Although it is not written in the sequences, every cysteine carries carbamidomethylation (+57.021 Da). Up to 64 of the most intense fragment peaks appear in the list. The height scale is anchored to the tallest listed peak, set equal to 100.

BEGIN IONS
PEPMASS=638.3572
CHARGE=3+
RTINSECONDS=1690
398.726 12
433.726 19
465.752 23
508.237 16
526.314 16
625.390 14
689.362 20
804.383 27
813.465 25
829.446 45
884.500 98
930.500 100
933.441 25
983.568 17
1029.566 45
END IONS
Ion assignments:
* 829.446 = y6
* 930.500 = y7 +T
* 465.752 = y7^2+
* 1029.566 = y8 +V
* 526.314 = b4
* 625.390 = b5 +V
* 813.465 = b7 +ST
* 884.500 = b8 +A
* 983.568 = b9 +V
* 398.726 = b7-17^2+
Top candidate: IRQQVSTAVTYDKYLK [0.90]
Modifications: none; Elemental formula: C86H141N23O26; Precursor mass error: +4.2 ppm; Bond coverage: 6 of 15; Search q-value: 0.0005; Protein match: Fe-S cluster assembly factor HCF101, chloroplastic (HCF101, Q6STH5); Residues: 422-437; Stretches of unproven order: I1-Q4, S6-T7, Y11-K16

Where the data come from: Sample organism: Arabidopsis thaliana. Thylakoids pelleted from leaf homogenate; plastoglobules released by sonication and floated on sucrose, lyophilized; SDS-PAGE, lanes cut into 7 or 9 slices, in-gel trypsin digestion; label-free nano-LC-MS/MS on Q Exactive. Recorded for this sample: strain: Col-0; time: 2.5 weeks growth; medium: soil, 16 hour photoperiod. enzyme=trypsin. Instrument = Q Exactive.